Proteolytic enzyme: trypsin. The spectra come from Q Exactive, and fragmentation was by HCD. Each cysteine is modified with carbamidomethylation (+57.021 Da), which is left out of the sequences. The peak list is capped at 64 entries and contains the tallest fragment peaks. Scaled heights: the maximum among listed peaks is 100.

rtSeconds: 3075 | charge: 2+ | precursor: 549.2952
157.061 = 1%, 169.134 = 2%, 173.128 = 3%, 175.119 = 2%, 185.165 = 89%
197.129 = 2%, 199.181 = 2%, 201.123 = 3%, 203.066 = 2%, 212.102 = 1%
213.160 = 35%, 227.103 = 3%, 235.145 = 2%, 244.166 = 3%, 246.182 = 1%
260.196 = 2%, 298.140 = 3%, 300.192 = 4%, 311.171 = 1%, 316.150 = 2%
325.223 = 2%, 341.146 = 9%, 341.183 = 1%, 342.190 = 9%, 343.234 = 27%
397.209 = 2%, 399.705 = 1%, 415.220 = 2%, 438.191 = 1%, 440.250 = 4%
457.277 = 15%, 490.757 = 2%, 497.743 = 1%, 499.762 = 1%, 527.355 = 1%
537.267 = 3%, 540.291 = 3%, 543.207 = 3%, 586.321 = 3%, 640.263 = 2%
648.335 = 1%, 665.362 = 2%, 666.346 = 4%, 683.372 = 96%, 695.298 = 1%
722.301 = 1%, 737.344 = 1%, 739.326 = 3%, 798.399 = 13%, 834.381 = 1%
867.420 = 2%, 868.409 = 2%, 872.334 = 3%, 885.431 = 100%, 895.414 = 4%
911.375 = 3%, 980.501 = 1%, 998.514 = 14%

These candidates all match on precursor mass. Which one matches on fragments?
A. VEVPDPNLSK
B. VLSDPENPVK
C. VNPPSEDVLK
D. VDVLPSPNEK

B

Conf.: 99%
Matched peaks: 169.134 (internal PV-CO), 173.128 (internal LS-CO), 185.165 (a2), 197.129 (internal PV), 201.123 (internal LS), 203.066 (internal SD), 212.102 (internal NP), 213.160 (b2), 227.103 (internal PE), 246.182 (y2), 298.140 (internal LSD-H2O), 300.192 (b3), 311.171 (internal NPV), 316.150 (internal LSD), 325.223 (y3-H2O), 341.146 (internal PEN), 342.190 (y6²⁺), 343.234 (y3), 397.209 (b4-H2O), 399.705 (y7²⁺), 415.220 (b4), 440.250 (y4-NH3), 457.277 (y4), 490.757 (y9-H2O²⁺), 499.762 (y9²⁺), 537.267 (internal PENPV), 540.291 (parent-H2O²⁺), 586.321 (y5), 665.362 (y6-H2O), 666.346 (y6-NH3), 683.372 (y6), 737.344 (b7-H2O), 798.399 (y7), 867.420 (y8-H2O), 868.409 (y8-NH3), 885.431 (y8), 980.501 (y9-H2O), 998.514 (y9)